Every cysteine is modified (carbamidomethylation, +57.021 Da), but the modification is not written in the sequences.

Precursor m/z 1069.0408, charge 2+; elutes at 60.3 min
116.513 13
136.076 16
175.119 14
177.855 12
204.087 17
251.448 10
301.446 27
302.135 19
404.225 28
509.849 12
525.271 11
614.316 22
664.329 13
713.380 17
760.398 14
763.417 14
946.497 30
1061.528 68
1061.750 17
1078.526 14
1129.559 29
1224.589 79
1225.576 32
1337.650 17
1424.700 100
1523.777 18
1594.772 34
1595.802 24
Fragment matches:
ion	m/z
y1 +R	175.119
y3 +TQ	404.225
y6 +QEV	760.398
y8 +SV	946.497
y9 +N(deam)	1061.528
y10 +Y	1224.589
y12 +SL	1424.700
y13 +V	1523.777
b3 +TAE	302.135
b6 +IQA	614.316
b7 +V	713.380
b5-H2O	525.271
imm(Y)	136.076
Assignment: TAEIQAVSLYN(deam)SVQEVTQR
Certainty: 99%
Mods: deamidation on N11
Molecular formula: C91H149N25O34
Calculated mass: 2136.0699 Da
Error: -1.3 ppm
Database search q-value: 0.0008

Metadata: The sample comes from Danio rerio. Sample conditions: material: gastrointestinal tract. Digestion was done with trypsin. Data were collected with HCD fragmentation on Q Exactive HF.